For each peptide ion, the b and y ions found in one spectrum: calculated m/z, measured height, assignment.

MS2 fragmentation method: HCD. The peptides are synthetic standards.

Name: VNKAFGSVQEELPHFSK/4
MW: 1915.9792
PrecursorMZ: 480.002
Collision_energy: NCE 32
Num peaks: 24
147.113 20 y1
214.119 5 b2
234.145 15 y2
259.640 2 y4(2+)
308.166 19 y5(2+)
342.214 4 b3
352.690 3 b7(2+)
364.708 5 y6(2+)
381.213 24 y3
405.212 2 y10(3+)
413.251 4 b4
429.229 4 y7(2+)
466.253 3 b9(2+)
493.751 4 y8(2+)
518.272 20 y4
557.780 4 y9(2+)
615.325 100 y5
617.341 9 b6
704.373 26 b7
728.409 12 y6
803.441 4 b8
857.452 14 y7
986.494 14 y8
1114.553 4 y9

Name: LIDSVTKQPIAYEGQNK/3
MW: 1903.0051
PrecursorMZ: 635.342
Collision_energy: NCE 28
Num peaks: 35
147.113 2 y1
227.175 34 b2
261.156 6 y2
342.202 10 b3
369.674 4 y6(2+)
389.214 2 y3
405.193 2 y7(2+)
429.234 4 b4
443.256 7 b8(2+)
446.236 20 y4
491.782 9 b9(2+)
510.261 14 y9(2+)
528.303 4 b5
548.324 3 b10(2+)
574.291 2 y10(2+)
575.278 18 y5
583.843 2 b11(2+)
629.350 3 b6
638.338 7 y11(2+)
688.862 17 y12(2+)
738.342 28 y6
757.445 5 b7
781.912 18 y14(2+)
809.379 64 y7
839.426 100 y15(2+)
885.504 23 b8
895.968 10 y16(2+)
922.463 5 y8
982.557 1 b9
1019.516 38 y9
1095.641 2 b10
1147.574 8 y10
1166.678 2 b11
1275.669 1 y11
1376.717 1 y12

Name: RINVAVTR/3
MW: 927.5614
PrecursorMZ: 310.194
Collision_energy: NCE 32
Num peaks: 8
175.119 70 y1
270.192 24 b2
276.167 39 y2
375.235 83 y3
384.235 100 b3
446.272 41 y4
483.304 38 b4
554.341 4 b5

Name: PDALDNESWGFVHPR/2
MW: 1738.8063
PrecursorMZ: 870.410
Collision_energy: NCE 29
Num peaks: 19
175.119 30 y1
213.087 41 b2
272.172 100 y2
284.124 95 b3
397.208 25 b4
409.231 70 y3
508.299 25 y4
512.235 35 b5
712.389 57 y6
728.852 7 y12(2+)
755.321 6 b7
764.371 35 y13(2+)
898.468 50 y7
985.500 83 y8
1114.543 35 y9
1228.586 61 y10
1343.613 76 y11
1456.697 21 y12
1468.649 25 b13

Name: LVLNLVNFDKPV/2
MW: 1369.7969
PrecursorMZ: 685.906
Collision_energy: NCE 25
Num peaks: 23
213.160 67 b2
215.139 100 y2
326.244 14 b3
343.234 14 y3
440.287 26 b4
458.261 9 y4
523.287 1 y9(2+)
553.371 20 b5
579.830 23 y10(2+)
605.329 12 y5
627.366 2 b11(2+)
629.364 2 y11(2+)
652.439 12 b6
719.372 39 y6
766.482 4 b7
818.441 37 y7
913.551 5 b8
931.525 16 y8
1028.578 8 b9
1045.568 27 y9
1156.672 14 b10
1158.652 41 y10
1257.720 2 y11

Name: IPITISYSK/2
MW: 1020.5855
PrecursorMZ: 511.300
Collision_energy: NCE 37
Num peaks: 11
147.113 9 y1
211.144 38 b2
234.145 24 y2
397.208 15 y3
425.276 4 b4
454.758 21 y8(2+)
484.240 42 y4
597.324 19 y5
698.372 100 y6
811.456 39 y7
908.509 17 y8

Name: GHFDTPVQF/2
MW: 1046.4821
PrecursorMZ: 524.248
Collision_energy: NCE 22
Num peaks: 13
166.086 35 y1
195.088 2 b2
294.145 40 y2
328.145 62 b6(2+)
342.156 2 b3
377.680 39 b7(2+)
441.709 42 b8(2+)
457.183 3 b4
490.266 7 y4
558.231 35 b5
655.283 10 b6
754.352 100 b7
882.410 41 b8

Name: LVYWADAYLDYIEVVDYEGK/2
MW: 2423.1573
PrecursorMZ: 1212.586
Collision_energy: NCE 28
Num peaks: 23
147.113 8 y1
204.134 35 y2
213.160 62 b2
333.177 12 y3
376.223 69 b3
496.240 42 y4
562.302 35 b4
611.267 92 y5
633.340 35 b5
710.336 77 y6
748.366 12 b6
809.404 54 y7
819.404 38 b7
938.447 92 y8
982.467 27 b8
1051.531 42 y9
1214.594 50 y10
1329.621 100 y11
1442.705 96 y12
1605.768 50 y13
1676.805 12 y14
1791.832 27 y15
1862.870 12 y16

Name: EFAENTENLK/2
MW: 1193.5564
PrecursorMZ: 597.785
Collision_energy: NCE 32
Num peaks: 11
147.113 45 y1
260.197 20 y2
277.118 30 b2
348.155 9 b3
374.240 31 y3
503.282 20 y4
604.330 42 y5
718.373 83 y6
847.416 61 y7
918.453 100 y8
1065.521 4 y9

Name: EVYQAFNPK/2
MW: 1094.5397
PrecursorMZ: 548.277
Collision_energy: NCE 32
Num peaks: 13
147.113 5 y1
229.118 25 b2
244.166 63 y2
352.690 2 y6(2+)
358.208 27 y3
392.182 2 b3
434.222 6 y7(2+)
505.277 30 y4
576.314 100 y5
591.277 1 b5
704.373 45 y6
867.436 61 y7
966.504 1 y8

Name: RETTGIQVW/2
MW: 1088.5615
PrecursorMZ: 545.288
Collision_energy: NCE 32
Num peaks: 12
205.097 71 y1
286.151 1 b2
304.166 30 y2
329.680 8 b6(2+)
387.199 2 b3
393.709 4 b7(2+)
443.243 2 b8(2+)
488.246 3 b4
545.268 58 b5
658.352 55 b6
786.410 100 b7
885.479 38 b8